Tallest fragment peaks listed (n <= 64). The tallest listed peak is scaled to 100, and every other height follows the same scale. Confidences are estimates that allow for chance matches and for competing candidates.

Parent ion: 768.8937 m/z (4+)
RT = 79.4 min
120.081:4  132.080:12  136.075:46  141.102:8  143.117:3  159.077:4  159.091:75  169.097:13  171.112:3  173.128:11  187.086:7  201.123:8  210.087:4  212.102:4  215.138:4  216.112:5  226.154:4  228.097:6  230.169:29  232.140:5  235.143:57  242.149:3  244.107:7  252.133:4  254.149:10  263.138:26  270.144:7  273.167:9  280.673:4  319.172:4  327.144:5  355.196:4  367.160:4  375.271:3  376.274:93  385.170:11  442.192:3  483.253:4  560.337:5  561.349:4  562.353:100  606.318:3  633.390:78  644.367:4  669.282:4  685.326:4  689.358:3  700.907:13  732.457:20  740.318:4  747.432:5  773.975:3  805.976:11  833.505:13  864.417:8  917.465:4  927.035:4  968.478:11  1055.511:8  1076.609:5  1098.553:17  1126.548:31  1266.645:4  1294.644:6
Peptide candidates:
1. YVLTGRYDSAPATDGSGTALGWTVAWK[TMT6plex] (prob. 0.90)
Molecular formula: C137[13C]4H211N34[15N]O42
Error: -3.2 ppm
Explained intensity: 82%
Bonds covered: 11 of 26
Source protein: Streptavidin (P22629)
Organism: Streptomyces avidinii
Precursor neutral mass: 3071.546 Da
Residues the ladder does not order: Y1-V2, L3-D8, P11-A12, T13-L20, G21-W22
Matched peaks:
y1 376.274
y2 562.353
y3 633.390
y4 732.457
y5 833.505
y7 1076.609
b2 263.138
b8 968.478
b9 1055.511
b10 1126.548
b12 1294.644
y2-NH3^2 273.167
a2 235.143
a10 1098.553
a12 1266.645
AP-CO internal 141.102
LG-CO internal 143.117
TG internal 159.077
AP internal 169.097
LG internal 171.112
TV-CO internal 173.128
TV internal 201.123
LT internal 215.138
GW-CO internal 216.112
ALG internal 242.149
GW internal 244.107
PAT-H2O internal 252.133
PAT internal 270.144
PATD internal 385.170
PATDG internal 442.192
Y immonium 136.075
W immonium 159.091
intact tag 230.169

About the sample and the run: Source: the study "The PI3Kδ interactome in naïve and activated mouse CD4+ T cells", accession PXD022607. Taxonomy: Mus musculus. Experimental condition: material: CD4+ T cell blasts; extract: streptavidin affinity purification; mixed: p110δ-AviTag vs control pull-down, unstimulated vs TCR-stimulated. Enzyme used for proteolysis: trypsin. Precursors were fragmented using HCD; instrument: Q Exactive Plus.